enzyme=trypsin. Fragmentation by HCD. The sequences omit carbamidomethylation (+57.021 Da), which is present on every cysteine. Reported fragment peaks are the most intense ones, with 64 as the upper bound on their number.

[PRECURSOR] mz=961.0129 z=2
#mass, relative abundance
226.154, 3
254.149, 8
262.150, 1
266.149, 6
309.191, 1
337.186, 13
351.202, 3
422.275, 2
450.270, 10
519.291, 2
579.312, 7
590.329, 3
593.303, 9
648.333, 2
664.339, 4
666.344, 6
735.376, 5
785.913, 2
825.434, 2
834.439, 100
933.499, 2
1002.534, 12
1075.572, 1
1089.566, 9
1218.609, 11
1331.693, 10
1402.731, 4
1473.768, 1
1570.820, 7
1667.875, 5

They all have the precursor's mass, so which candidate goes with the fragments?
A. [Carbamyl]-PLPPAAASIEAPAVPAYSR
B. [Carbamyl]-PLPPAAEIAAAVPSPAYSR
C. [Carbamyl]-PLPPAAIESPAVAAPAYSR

Best fit: C
Matches (b and y ions) = 14 for A, 15 for B and 19 for C.

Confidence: firm, 99%
Peak labels: [(262.150, "y2+"), (593.303, "y5+"), (664.339, "y6+"), (735.376, "y7+"), (834.439, "y8+"), (1002.534, "y10+"), (1089.566, "y11+"), (1218.609, "y12+"), (1331.693, "y13+"), (666.344, "y13++"), (1402.731, "y14+"), (1473.768, "y15+"), (1570.820, "y16+"), (785.913, "y16++"), (1667.875, "y17+"), (254.149, "b2+"), (351.202, "b3+"), (519.291, "b5+"), (590.329, "b6+"), (825.434, "y17-H2O++"), (226.154, "a2+"), (266.149, "int PPA"), (337.186, "int PPAA"), (450.270, "int PPAAI"), (579.312, "int PPAAIE")]